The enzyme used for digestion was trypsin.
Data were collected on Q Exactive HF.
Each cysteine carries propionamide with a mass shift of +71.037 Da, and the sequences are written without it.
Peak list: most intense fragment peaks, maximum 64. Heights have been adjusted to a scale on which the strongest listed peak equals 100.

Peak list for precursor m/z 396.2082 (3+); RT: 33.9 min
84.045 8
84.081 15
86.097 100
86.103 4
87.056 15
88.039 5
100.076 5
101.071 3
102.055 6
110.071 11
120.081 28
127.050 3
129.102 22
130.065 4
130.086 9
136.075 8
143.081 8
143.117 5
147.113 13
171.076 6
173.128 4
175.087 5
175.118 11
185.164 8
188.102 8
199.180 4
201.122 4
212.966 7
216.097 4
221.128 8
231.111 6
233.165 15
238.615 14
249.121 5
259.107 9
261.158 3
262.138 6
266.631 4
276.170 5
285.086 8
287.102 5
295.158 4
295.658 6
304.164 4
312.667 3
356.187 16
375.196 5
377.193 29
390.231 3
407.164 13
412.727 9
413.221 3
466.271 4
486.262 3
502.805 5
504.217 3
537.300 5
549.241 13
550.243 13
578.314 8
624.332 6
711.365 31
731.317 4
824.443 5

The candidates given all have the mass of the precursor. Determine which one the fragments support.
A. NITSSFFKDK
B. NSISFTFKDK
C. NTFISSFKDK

C = NTFISSFKDK. Ion types: b and y; matched: 4 for A, 4 for B and 12 for C.

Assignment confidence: firm, 99%
Peak labels: 86.10 -> imm. L/I | 711.37 -> y6 | 120.08 -> imm. F | 129.10 -> y1-H2O | 356.19 -> y6(2+) | 87.06 -> a1 | 84.08 -> imm. K-NH3 | 233.17 -> int FI-CO | 147.11 -> y1 | 412.73 -> y7(2+) | 130.09 -> y1-NH3 | 221.13 -> int TF-CO | 188.10 -> a2 | 624.33 -> y5 | 231.11 -> int TF-H2O | 262.14 -> y2 | 537.30 -> y4 | 88.04 -> imm. D | 276.17 -> int FK | 249.12 -> int TF | 824.44 -> y7 | 201.12 -> int IS | 216.10 -> b2 | 173.13 -> int IS-CO | 390.23 -> y3 | 486.26 -> y8(2+) | 261.16 -> int FI | 312.67 -> y5(2+)